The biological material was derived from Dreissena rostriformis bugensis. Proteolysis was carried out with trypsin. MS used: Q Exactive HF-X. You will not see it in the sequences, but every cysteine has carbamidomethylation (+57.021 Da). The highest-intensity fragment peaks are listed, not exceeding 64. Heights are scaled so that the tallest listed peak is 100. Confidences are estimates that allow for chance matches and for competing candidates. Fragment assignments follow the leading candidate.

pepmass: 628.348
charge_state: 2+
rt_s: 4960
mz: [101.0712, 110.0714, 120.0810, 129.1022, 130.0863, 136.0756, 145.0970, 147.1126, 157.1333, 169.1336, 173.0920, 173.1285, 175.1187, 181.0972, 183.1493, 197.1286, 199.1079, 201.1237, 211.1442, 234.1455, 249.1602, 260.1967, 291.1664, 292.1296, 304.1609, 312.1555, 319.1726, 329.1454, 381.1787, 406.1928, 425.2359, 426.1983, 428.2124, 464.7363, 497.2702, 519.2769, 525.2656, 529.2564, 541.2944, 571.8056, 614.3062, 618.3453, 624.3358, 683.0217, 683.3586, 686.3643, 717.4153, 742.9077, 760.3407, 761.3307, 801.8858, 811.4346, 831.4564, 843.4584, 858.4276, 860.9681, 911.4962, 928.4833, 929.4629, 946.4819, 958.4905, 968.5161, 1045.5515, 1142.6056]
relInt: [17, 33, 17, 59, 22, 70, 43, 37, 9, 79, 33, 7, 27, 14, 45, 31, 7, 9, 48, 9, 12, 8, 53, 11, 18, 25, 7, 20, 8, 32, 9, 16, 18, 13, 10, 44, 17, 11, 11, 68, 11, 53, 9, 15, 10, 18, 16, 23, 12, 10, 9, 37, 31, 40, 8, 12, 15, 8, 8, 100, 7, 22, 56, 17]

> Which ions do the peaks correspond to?
y1-H2O: 129.1022
y1-NH3: 130.0863
y1: 147.1126
internal-PV-CO: 169.1336
a2: 183.1493
internal-PV: 197.1286
b2: 211.1442
y2: 234.1455
y3: 291.1664
internal-PVD: 312.1555
internal-VDN: 329.1454
y4: 406.1928
b4: 425.2359
internal-PVDN: 426.1983
internal-VDNV: 428.2124
y9-H2O++: 464.7363
y5: 519.2769
internal-PVDNV: 525.2656
y11++: 571.8056
y6: 618.3453
internal-PVDNVV: 624.3358
y7: 717.4153
y8: 831.4564
y9-NH3: 929.4629
y9: 946.4819
y10: 1045.5515
y11: 1142.6056

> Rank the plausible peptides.
LPVDNVVLDGSK [0.99]